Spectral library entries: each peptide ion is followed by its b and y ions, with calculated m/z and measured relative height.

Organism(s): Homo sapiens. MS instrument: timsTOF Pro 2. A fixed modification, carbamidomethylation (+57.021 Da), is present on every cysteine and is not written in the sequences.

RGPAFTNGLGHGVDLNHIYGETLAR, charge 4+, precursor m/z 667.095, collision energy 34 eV
```
315.672 = 11 <b6++>
382.220 = 15 <b4>
401.204 = 17 <b8++>
457.746 = 13 <b9++>
460.288 = 29 <y4>
461.753 = 23 <y8++>
486.257 = 7 <b10++>
529.288 = 22 <b5>
530.283 = 18 <y9++>
554.786 = 27 <b11++>
583.297 = 23 <b12++>
587.304 = 21 <y10++>
589.330 = 17 <y5>
630.336 = 32 <b6>
632.831 = 19 <b13++>
643.846 = 18 <y11++>
646.352 = 39 <y6>
690.344 = 31 <b14++>
701.360 = 19 <y12++>
744.379 = 12 <b7>
746.886 = 22 <b15++>
779.405 = 35 <y14++>
801.400 = 32 <b8>
803.908 = 63 <b16++>
809.415 = 100 <y7>
847.934 = 14 <y15++>
872.437 = 21 <b17++>
876.445 = 16 <y16++>
914.484 = 6 <b9>
922.499 = 31 <y8>
928.979 = 16 <b18++>
932.987 = 42 <y17++>
961.498 = 14 <y18++>
971.506 = 17 <b10>
1059.558 = 10 <y9>
1108.565 = 13 <b11>
1173.601 = 17 <y10>
```

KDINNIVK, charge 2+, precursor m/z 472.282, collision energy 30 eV
```
246.181 = 17 <y2>
587.351 = 16 <y5>
698.383 = 100 <b6>
700.435 = 25 <y6>
797.452 = 24 <b7>
815.462 = 9 <y7>
```

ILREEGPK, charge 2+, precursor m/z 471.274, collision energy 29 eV
```
244.166 = 26 <y2>
301.187 = 26 <y3>
430.230 = 10 <y4>
512.319 = 37 <b4>
641.362 = 31 <b5>
698.383 = 100 <b6>
715.373 = 45 <y6>
795.436 = 25 <b7>
828.457 = 18 <y7>
```

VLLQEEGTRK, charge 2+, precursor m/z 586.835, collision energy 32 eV
```
326.244 = 45 <b3>
461.283 = 93 <y4>
583.345 = 44 <b5>
590.326 = 100 <y5>
712.388 = 58 <b6>
719.368 = 78 <y6>
847.427 = 72 <y7>
960.511 = 32 <y8>
1026.558 = 65 <b9>
1073.595 = 15 <y9>
```

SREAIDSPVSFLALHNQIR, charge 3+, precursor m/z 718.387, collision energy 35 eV
```
390.727 = 43 <y6++>
426.246 = 46 <y7++>
482.788 = 22 <y8++>
530.305 = 17 <y4>
556.322 = 52 <y9++>
557.304 = 19 <b5>
599.838 = 38 <y10++>
651.838 = 30 <b12++>
667.363 = 49 <y5>
672.331 = 100 <b6>
687.357 = 40 <b13++>
697.899 = 29 <y12++>
759.363 = 15 <b7>
780.448 = 39 <y6>
812.428 = 33 <b15++>
851.485 = 37 <y7>
856.416 = 42 <b8>
933.479 = 21 <b17++>
955.484 = 60 <b9>
955.510 = 51 <y17++>
964.569 = 10 <y8>
1042.516 = 36 <b10>
1111.637 = 17 <y9>
1189.585 = 34 <b11>
1198.669 = 19 <y10>
1302.669 = 19 <b12>
1373.706 = 10 <b13>
1486.790 = 17 <b14>
```